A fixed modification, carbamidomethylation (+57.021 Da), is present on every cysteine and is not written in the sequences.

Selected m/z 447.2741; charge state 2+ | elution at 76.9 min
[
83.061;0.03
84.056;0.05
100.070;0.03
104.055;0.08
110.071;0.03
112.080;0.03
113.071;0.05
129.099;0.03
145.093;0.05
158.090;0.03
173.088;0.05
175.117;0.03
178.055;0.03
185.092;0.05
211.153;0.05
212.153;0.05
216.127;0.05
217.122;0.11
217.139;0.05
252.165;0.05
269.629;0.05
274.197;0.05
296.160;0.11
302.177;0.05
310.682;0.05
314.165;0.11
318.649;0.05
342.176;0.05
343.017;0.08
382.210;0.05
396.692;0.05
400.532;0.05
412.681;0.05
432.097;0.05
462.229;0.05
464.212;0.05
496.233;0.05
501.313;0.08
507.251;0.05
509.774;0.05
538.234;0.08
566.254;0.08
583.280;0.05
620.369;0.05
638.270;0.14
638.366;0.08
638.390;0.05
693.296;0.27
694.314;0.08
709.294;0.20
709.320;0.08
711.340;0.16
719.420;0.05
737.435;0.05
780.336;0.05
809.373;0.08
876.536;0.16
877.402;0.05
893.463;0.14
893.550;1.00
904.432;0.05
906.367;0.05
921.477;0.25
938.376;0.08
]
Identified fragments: y1 +R at 175.117 | y4 +INV at 501.313 | y5 +H at 638.366 | y6 +V at 737.435 | b5 at 620.369 | b5²⁺ at 310.682 | b6 +V at 719.420 | y1-NH3 at 158.090 | b5-NH3²⁺ at 302.177 | imm H at 110.071
Candidate sequences:
- RVHINVR 0.90
Molecular formula: C38H68N16O9 | Monoisotopic mass: 892.5355 Da | Mass error: -2.1 ppm | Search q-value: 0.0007 | Protein: Motility protein B (motB, P56427) | Protein positions: 155-161 | Stretches of unproven order: I4-N5

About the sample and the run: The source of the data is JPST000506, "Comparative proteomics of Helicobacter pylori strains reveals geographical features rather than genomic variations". The sample: organism: Helicobacter pylori. Digestion was done with trypsin.